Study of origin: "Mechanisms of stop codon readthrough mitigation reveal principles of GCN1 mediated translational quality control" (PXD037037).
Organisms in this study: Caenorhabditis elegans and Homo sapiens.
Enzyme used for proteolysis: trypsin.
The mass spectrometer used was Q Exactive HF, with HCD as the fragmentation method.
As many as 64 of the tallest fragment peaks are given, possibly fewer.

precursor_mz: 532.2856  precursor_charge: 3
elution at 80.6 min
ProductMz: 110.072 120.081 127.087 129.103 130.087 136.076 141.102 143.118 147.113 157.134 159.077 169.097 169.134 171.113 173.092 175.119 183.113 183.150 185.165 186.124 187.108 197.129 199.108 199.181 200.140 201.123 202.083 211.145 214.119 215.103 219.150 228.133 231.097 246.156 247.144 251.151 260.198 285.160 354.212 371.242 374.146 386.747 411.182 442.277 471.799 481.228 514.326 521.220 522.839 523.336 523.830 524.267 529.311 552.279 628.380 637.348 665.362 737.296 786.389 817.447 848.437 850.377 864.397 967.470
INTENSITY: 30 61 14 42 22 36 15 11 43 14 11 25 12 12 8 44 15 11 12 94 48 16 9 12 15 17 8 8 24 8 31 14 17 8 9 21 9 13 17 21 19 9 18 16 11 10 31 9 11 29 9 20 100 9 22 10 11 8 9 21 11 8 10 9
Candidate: IHC[Carbamidomethyl]LISNEVSAPVR
Estimated confidence: 99%
Alternatives: none in contention
Mods: carbamidomethylation on C3
Elemental formula: C68H115N21O21S
Calculated monoisotopic mass: 1593.8297 Da
Precursor error: +3.3 ppm
Intensity explained: 33%
Backbone bonds with an ion: 9 of 13
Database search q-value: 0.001
From protein: Glycogenin-1 (gyg-1, H2KYQ5)
Taxon: Caenorhabditis elegans
Measured neutral mass: 1593.835 Da
Marked peaks:
- 110.072: imm(H)
- 175.119: y1
- 186.124: y3 2+
- 251.151: b2
- 354.212: y3-NH3
- 371.242: y3
- 411.182: b3
- 442.277: y4
- 524.267: b4
- 529.311: y5
- 628.380: y6
- 637.348: b5
- 967.470: b8